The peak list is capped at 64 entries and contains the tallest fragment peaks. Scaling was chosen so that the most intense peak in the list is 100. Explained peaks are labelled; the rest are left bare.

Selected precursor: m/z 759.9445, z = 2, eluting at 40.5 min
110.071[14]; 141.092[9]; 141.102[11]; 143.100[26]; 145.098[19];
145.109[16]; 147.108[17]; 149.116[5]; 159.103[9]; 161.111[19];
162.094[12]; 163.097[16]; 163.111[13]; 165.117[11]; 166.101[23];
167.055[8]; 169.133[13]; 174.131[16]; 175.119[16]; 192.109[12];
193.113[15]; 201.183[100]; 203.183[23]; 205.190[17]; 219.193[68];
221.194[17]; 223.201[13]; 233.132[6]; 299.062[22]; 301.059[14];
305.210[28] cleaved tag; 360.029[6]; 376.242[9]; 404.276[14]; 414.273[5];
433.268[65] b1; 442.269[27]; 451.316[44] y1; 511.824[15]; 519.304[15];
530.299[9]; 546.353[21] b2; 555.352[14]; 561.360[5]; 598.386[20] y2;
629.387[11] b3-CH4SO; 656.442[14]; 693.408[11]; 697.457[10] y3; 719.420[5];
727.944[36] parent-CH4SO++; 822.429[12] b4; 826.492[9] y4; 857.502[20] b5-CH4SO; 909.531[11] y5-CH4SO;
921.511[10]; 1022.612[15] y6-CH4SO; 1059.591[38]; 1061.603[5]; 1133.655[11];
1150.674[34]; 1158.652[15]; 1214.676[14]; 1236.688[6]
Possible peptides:
  (itraq8)-QLM(ox)EVFK(itraq8) | 99%
Theoretical neutral mass: 1517.8737 Da
Share of listed intensity explained: 26%
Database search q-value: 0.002
From protein: Antithrombin-III (SERPINC1, P41361)
Order not fixed by the main ion series: none

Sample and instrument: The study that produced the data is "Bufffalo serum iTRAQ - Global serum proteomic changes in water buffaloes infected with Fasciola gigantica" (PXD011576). The biological source of the sample is Bos taurus. The sample: material: serum; extract: abundant protein depletion (ProteoMiner), tryptic peptides. The protease here was trypsin. Fragment spectra were generated by HCD and measured on LTQ Orbitrap.